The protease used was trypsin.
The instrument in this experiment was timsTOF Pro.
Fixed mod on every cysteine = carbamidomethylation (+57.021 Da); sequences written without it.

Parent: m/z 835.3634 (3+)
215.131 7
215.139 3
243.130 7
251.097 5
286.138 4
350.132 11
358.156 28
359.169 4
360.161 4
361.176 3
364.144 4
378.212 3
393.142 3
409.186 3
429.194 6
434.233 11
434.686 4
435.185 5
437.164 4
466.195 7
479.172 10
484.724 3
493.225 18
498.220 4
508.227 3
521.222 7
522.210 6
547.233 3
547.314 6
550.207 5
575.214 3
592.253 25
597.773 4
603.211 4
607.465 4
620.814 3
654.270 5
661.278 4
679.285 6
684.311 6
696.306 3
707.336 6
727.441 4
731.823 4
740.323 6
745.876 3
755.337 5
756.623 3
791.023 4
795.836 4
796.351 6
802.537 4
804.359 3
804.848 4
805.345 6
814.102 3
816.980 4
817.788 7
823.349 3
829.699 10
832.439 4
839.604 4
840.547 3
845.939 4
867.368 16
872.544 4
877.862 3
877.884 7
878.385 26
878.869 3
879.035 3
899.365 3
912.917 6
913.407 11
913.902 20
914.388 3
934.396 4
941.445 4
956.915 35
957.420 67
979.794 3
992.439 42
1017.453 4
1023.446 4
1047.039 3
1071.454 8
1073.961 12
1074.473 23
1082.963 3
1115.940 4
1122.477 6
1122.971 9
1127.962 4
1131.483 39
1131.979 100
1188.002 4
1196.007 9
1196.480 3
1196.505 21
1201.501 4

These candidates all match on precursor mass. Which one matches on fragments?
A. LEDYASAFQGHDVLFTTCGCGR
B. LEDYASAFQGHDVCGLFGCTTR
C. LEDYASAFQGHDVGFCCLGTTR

C. The number of matched b and y ions is 15 for A, 15 for B and 19 for C.

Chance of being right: 99%
Annotation: {"y4": 434.233, "y5": 547.314, "y6": 707.336, "y7": 867.368, "y9": 1071.454, "y13^2": 740.323, "y14^2": 804.359, "y15^2": 877.884, "y16^2": 913.407, "y17^2": 956.915, "y18^2": 992.439, "y19^2": 1073.961, "y20^2": 1131.483, "y21^2": 1196.007, "b2": 243.130, "b3": 358.156, "b4": 521.222, "b5": 592.253, "b6": 679.285, "b16^2": 899.365, "y13-NH3^2": 731.823, "y14-NH3^2": 795.836, "y20-H2O^2": 1122.477, "y20-NH3^2": 1122.971, "b6-H2O": 661.278, "b11-H2O": 1201.501, "a2": 215.139, "a4": 493.225, "precursor-NH3^3": 829.699, "int. DYA": 350.132, "int. DYAS": 437.164, "int. EDYA": 479.172, "y16^2 13C": 913.902, "y17^2 13C": 957.420, "y20^2 13C": 1131.979, "y21^2 13C": 1196.505}